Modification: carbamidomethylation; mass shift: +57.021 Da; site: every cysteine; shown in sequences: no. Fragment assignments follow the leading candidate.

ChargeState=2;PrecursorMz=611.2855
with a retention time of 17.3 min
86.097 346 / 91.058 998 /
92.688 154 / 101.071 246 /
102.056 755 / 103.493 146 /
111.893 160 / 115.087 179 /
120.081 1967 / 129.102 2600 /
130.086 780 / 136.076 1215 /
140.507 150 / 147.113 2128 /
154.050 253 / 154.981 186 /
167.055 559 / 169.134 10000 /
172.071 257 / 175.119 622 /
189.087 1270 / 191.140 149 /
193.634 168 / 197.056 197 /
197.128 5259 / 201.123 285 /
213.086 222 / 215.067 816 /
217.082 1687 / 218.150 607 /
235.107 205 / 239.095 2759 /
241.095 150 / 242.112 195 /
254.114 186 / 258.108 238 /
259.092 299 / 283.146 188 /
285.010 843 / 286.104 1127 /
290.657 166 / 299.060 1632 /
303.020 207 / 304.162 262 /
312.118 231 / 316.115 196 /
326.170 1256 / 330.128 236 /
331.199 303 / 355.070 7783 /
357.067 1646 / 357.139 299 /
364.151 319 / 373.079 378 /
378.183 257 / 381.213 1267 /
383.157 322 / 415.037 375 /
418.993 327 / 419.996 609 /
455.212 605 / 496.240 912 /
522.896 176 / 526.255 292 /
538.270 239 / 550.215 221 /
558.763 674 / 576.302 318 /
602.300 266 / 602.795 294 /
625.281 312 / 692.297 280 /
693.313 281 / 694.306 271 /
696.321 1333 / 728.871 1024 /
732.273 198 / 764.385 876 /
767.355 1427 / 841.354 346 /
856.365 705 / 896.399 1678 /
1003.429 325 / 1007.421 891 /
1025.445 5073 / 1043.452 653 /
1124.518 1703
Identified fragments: 169.134 a2, 197.128 b2, 1025.445 y9, 129.102 y1-H2O, 147.113 y1, 1124.518 y10, 896.399 y8, 767.355 y7, 696.321 y6, 381.213 y3, 326.170 b3, 136.076 imm. Y, 496.240 y4, 1007.421 y9-H2O, 130.086 y1-NH3, 102.056 imm. E, 218.150 y2, 455.212 b4, 841.354 b8, 625.281 y5, 259.092 int. EE, 526.255 b5, 201.123 y2-NH3, 330.128 int. EEA, 312.118 int. EEA-H2O, 235.107 int. YA, 316.115 int. AED
Candidate: PVEEAAEDYAK 0.99
PTMs: none | Formula: C53H80N12O21 | Monoisotopic mass: 1220.5561 Da | Error: +0.3 ppm | Explained intensity: 52% | Bond coverage: 10 of 10 | Protein match: 6-phosphogluconolactonase (PGLS, O95336) | Residues: 118-128 | Order not fixed by the main ion series: none

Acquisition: The sample analysed here came from Homo sapiens. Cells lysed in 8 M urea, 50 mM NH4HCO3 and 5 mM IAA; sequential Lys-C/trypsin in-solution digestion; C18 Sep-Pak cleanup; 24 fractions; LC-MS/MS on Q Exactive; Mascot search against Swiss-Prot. Sample details: run type: fraction series; strain: Hep3B; material: cells; health: hepatocellular carcinoma; method: Q Exactive, data-dependent LC-MS/MS; fraction: fraction 16. Fragmentation | HCD.